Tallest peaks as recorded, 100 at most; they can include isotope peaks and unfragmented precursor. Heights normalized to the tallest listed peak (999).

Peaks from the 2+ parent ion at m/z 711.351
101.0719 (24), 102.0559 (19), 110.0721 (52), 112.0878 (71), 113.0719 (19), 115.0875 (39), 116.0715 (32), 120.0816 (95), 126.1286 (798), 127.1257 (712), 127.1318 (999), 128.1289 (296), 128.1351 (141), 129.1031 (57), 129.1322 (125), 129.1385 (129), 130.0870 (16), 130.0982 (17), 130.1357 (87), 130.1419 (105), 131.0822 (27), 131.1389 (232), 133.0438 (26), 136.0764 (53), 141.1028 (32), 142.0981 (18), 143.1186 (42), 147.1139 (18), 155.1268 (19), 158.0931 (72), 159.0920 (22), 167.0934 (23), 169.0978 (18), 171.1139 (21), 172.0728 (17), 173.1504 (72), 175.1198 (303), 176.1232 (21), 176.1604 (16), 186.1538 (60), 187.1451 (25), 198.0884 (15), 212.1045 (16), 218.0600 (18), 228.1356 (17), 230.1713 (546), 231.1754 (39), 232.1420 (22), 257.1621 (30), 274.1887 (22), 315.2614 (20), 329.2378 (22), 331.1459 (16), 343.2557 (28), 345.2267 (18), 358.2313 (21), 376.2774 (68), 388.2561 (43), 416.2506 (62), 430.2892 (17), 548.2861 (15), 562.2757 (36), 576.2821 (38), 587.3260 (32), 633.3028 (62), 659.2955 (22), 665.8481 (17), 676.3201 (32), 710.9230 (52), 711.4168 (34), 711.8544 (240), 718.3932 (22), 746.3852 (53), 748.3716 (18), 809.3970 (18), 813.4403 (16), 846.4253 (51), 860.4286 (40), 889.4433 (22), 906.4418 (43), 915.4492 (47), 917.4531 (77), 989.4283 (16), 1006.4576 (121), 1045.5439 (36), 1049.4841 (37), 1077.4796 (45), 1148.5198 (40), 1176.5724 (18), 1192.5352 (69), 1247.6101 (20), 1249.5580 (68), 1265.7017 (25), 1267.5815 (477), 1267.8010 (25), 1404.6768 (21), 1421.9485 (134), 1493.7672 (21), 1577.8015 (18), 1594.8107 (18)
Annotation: {"175.1198": "y1 +R", "274.1887": "y2 +V", "345.2267": "y3 +A", "562.2757": "y5 +GC[+57.0215]", "676.3201": "y6 +N", "846.4253": "y8 +GL", "1006.4576": "y9 +C[+57.0215]", "416.2506": "b1 +[+229.1629]-W", "576.2821": "b2 +C[+57.0215]", "633.3028": "b3 +G", "746.3852": "b4 +L", "860.4286": "b5 +N", "917.4531": "b6 +G", "1077.4796": "b7 +C[+57.0215]", "1148.5198": "b8 +A", "158.0931": "y1-NH3", "257.1621": "y2-NH3", "659.2955": "y6-NH3", "989.4283": "y9-NH3", "388.2561": "a1", "548.2861": "a2", "718.3932": "a4", "1049.4841": "a7", "331.1459": "internal C[+57.0215]GL", "112.0878": "immonium R-NH3", "133.0438": "immonium C(cam)", "159.0920": "immonium W", "230.1713": "tag ion", "126.1286": "reporter", "127.1257": "reporter", "127.1318": "reporter", "128.1289": "reporter", "128.1351": "reporter", "129.1322": "reporter", "129.1385": "reporter", "130.1357": "reporter", "130.1419": "reporter", "131.1389": "reporter", "176.1232": "y1 isotope", "231.1754": "tag ion isotope"}
Call: [+229.1629]-WC[+57.0215]GLNGC[+57.0215]AVR
Confidence in the match: confident, 99%
Modifications: a TMT 6/10/11-plex tag on the N-terminus, carbamidomethylation on C2 and carbamidomethylation on C7; Elemental formula: C57[13C]4H97N18[15N]O16S2; Calculated mass: 1420.6907 Da; Bond coverage: 9 of 9; Source protein: UDP-N-acetylmuramoylalanine--D-glutamate ligase (murD, Q0K6M2); Organism: Cupriavidus necator; Order not shown by the fragments: none

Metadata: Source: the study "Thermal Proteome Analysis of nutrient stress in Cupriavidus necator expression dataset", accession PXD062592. Material from Cupriavidus necator H16 was analysed. Experimental condition: strain: H16; material: cells. Digestion of the proteins employed trypsin. These spectra were measured on Q Exactive. Multiply charged fragments may be listed at their singly charged m/z, since the data were charge-deconvoluted.